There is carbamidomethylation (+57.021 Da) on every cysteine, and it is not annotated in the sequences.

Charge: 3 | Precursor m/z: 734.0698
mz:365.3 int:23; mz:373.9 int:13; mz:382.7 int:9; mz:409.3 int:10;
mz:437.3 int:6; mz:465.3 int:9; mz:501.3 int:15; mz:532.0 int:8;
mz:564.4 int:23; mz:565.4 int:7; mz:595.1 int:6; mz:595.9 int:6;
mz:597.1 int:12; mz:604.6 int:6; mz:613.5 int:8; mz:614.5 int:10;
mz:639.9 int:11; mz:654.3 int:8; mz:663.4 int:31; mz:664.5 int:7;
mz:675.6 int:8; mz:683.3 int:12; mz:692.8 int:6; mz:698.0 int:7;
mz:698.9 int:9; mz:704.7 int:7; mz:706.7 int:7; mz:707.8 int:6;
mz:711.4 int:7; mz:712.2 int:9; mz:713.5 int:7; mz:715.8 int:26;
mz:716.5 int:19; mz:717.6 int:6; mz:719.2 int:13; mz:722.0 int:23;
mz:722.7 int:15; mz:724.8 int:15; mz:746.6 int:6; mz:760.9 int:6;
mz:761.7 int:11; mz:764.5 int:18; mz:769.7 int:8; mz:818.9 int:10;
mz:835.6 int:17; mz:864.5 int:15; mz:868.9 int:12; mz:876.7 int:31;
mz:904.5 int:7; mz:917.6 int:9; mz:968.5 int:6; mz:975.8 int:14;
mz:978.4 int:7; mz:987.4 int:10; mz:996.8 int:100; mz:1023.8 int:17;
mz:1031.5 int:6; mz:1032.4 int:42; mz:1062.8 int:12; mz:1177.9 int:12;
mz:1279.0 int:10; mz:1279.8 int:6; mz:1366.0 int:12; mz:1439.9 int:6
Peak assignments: 365.3: y3+ | 382.7: b8++ | 437.3: a5+ | 465.3: b5+ | 501.3: y4+ | 532.0: y9++ | 564.4: b6+ | 565.4: b6+ isotope | 604.6: b13-H2O++ | 613.5: b13++ | 614.5: y5+ | 719.2: y13++ | 746.6: b8-H2O+ | 761.7: y6+ | 764.5: b8+ | 769.7: y14++ | 818.9: y15++ | 835.6: b9+ | 868.9: y16++ | 876.7: y7+ | 904.5: b10-H2O+ | 968.5: y18++ | 975.8: y8+ | 996.8: y19++ | 1023.8: b20++ or b11+ | 1032.4: y20++ | 1062.8: y9+ | 1177.9: y10+ | 1279.0: y11+ | 1366.0: y12+ | 1439.9: b15+
Putative peptide: HAGAQVVTASTDSVDFLK(+8)PIK(+8)
Certainty: 99%
Mods: a heavy SILAC label on K18 and a heavy SILAC label on K21
Molecular formula: C85[13C]12H158N22[15N]4O31
Calculated mass: 2199.1870 Da
Error: +0.2 ppm
Explained intensity: 58%
Backbone bonds with an ion: 17 of 20
Protein: Thioesterase superfamily protein (NWMN_1816, A0A0H3K973)
Protein positions: 53-73

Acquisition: Biological source: Staphylococcus aureus subsp. aureus str. Newman. For digestion, trypsin was used. Fragmented by CID. Fragment tolerance: 0.5 m/z.